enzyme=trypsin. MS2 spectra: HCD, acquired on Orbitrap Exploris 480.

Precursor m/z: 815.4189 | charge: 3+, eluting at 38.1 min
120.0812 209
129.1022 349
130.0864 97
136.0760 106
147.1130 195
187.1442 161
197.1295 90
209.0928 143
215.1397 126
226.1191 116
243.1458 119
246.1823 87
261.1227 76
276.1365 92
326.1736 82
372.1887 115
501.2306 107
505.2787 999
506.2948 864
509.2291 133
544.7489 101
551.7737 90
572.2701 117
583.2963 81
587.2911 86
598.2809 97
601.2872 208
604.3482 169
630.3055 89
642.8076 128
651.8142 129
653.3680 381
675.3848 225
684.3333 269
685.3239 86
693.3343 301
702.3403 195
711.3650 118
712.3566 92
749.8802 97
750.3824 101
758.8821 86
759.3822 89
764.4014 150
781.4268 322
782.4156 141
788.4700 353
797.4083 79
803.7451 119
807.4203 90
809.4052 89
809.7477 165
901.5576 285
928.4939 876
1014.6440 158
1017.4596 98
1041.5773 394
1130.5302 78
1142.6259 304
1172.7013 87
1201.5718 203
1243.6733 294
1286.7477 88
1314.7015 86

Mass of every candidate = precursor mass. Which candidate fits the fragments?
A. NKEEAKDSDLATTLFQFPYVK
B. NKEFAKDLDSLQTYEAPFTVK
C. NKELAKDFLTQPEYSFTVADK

Answer: A, NKEEAKDSDLATTLFQFPYVK.

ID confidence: 99%
Peak annotations:
- y1, 147.1130
- y2, 246.1823
- y4, 506.2948
- y5, 653.3680
- y6, 781.4268
- y7, 928.4939
- y8, 1041.5773
- y9, 1142.6259
- y10, 1243.6733
- y11, 1314.7015
- b2, 243.1458
- b3, 372.1887
- b4, 501.2306
- b5, 572.2701
- b9, 1017.4596
- b9^2, 509.2291
- b10, 1130.5302
- b11, 1201.5718
- b11^2, 601.2872
- b12^2, 651.8142
- b13^2, 702.3403
- b14^2, 758.8821
- y1-18, 129.1022
- y1-17, 130.0864
- y6-17, 764.4014
- b2-17, 226.1191
- b12-18^2, 642.8076
- b13-18^2, 693.3343
- b14-18^2, 749.8802
- parent-17^3, 809.7477
- TL-28 internal, 187.1442
- TL-18 internal, 197.1295
- TL internal, 215.1397
- PY internal, 261.1227
- FQ internal, 276.1365
- immonium F, 120.0812
- immonium Y, 136.0760
- b14-18^2 isotope, 750.3824
- b14^2 isotope, 759.3822